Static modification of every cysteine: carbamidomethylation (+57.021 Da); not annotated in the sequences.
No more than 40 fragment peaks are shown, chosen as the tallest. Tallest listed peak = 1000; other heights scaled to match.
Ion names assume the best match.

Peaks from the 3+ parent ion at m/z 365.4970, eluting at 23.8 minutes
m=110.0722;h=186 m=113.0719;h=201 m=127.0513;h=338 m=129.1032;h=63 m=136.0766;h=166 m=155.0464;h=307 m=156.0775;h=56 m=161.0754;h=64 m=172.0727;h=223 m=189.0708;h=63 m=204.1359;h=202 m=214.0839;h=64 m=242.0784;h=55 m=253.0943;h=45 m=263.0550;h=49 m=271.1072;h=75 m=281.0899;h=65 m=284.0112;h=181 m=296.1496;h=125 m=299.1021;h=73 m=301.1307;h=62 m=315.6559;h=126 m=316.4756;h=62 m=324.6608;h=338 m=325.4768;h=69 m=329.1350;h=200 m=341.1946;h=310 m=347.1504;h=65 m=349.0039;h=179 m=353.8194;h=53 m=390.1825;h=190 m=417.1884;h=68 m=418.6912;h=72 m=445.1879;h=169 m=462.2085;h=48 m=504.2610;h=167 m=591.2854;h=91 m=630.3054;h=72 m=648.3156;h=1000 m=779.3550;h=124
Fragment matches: y2 +GK at 204.1359 | y3 +H at 341.1946 | y4 +Y at 504.2610 | y5 +S at 591.2854 | y5 2+ at 296.1496 | y6 +G at 648.3156 | y6 2+ at 324.6608 | y7 +M at 779.3550 | y7 2+ at 390.1825 | y8 2+ +G at 418.6912 | y9 2+ +S at 462.2085 | b2 +GN at 172.0727 | y1-H2O at 129.1032 | y6-H2O at 630.3054 | y6-H2O 2+ at 315.6559 | b2-NH3 at 155.0464 | b3-NH3 at 242.0784 | b4-NH3 at 299.1021 | int(GM-CO) at 161.0754 | int(GM) at 189.0708 | int(YH) at 301.1307 | int(GSYH) at 445.1879 | immonium H at 110.0722 | immonium Y at 136.0766
Sequence: GNSGMGSYHGK
Confidence: almost certain
Elemental formula: C44H67N15O16S; Monoisotopic mass: 1093.4611 Da; Precursor mass error: +7.4 ppm; Intensity explained: 71%; Bond coverage: 8 of 10; Species: Homo sapiens; Order not shown by the fragments: G1-N2, G10-K11

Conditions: The sample was obtained from Homo sapiens. Peptide fragmentation: HCD.